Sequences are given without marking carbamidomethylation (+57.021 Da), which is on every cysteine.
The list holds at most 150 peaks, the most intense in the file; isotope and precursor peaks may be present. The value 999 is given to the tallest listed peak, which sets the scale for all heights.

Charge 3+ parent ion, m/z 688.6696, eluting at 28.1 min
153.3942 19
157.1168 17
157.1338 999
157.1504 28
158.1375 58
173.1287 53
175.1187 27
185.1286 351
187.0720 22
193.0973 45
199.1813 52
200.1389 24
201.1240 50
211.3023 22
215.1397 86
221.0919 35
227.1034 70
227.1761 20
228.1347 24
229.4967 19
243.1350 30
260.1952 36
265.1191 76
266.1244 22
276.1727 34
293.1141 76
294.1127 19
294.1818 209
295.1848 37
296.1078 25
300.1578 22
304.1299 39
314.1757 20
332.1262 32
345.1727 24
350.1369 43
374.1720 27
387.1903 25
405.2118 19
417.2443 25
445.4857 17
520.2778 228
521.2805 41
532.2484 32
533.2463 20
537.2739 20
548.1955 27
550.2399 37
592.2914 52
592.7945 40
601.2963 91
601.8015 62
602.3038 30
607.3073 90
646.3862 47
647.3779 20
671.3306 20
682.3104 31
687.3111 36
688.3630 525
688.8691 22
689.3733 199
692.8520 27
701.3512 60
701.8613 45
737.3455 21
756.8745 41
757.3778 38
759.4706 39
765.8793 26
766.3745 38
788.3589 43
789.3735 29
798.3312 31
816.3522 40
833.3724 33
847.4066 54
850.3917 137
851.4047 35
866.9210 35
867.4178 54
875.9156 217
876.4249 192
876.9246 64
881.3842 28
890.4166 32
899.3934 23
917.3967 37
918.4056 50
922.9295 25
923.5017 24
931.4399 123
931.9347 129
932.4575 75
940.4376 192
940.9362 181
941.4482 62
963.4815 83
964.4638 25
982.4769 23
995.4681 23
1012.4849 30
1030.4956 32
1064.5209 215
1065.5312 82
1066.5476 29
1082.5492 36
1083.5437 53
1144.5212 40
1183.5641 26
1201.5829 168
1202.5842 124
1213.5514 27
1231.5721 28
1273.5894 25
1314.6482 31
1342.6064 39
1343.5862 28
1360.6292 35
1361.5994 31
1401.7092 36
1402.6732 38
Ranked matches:
* ALEGYESLHTINESPEFK	confident
Formula: C92H138N22O32
Calculated monoisotopic mass: 2062.9848 Da
Matched intensity: 68%
Bond coverage: 13 of 17
Measured neutral mass: 2062.987 Da
Stretches of unproven order: A1-L2, N12-E13, P15-E16, F17-K18
Fragment ions: {"157.13": "a2+", "158.14": "a2+ 13C", "173.13": "SL-CO internal", "185.13": "b2+", "187.07": "EG internal", "193.10": "GY-CO internal", "200.14": "IN-CO internal", "201.12": "SL internal", "215.14": "TI internal", "221.09": "GY internal", "227.10": "PE internal", "228.13": "IN internal", "243.14": "LE internal", "265.12": "YE-CO internal", "266.12": "YE-CO internal 13C", "276.17": "y2-H2O+", "293.11": "YE internal", "294.18": "y2+", "295.18": "y2+ 13C", "300.16": "LEG internal", "314.18": "b3+", "332.13": "EGY-H2O internal", "350.14": "EGY internal", "374.17": "PEF internal", "405.21": "y3-H2O+", "520.28": "y4+", "521.28": "y4+ 13C", "592.29": "y10-H2O++", "592.79": "y10-H2O++ 13C", "601.30": "y10++", "601.80": "y10++ 13C", "602.30": "y10++ 13C2", "607.31": "y5+", "701.35": "y12++", "756.87": "y13-H2O++", "757.38": "y13-H2O++ 13C", "765.88": "y13++", "766.37": "y13++ 13C", "833.37": "y7-NH3+", "847.41": "y14++", "850.39": "y7+", "866.92": "y15-H2O++", "867.42": "y15-NH3++", "875.92": "y15++", "876.42": "y15++ 13C", "876.92": "y15++ 13C2", "931.44": "y16-H2O++", "931.93": "y16-H2O++ 13C", "940.44": "y16++", "940.94": "y16++ 13C", "963.48": "y8+", "982.48": "b9-H2O+", "1064.52": "y9+", "1065.53": "y9+ 13C", "1183.56": "y10-H2O+", "1201.58": "y10+", "1202.58": "y10+ 13C", "1314.65": "y11+", "1401.71": "y12+"}

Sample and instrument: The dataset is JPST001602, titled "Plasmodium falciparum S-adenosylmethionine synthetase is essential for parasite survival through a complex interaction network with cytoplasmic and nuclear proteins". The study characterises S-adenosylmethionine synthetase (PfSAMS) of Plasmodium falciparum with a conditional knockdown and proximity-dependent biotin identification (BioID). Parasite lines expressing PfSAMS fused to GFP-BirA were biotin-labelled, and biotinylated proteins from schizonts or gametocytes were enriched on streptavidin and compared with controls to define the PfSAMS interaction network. Sample details: organism: Plasmodium falciparum; strain: NF54; extract: streptavidin pull-down of biotinylated proteins; method: nanoLC-MS/MS Orbitrap Exploris 480 DDA positive mode. The protease used was trypsin. Fragmentation was carried out by HCD.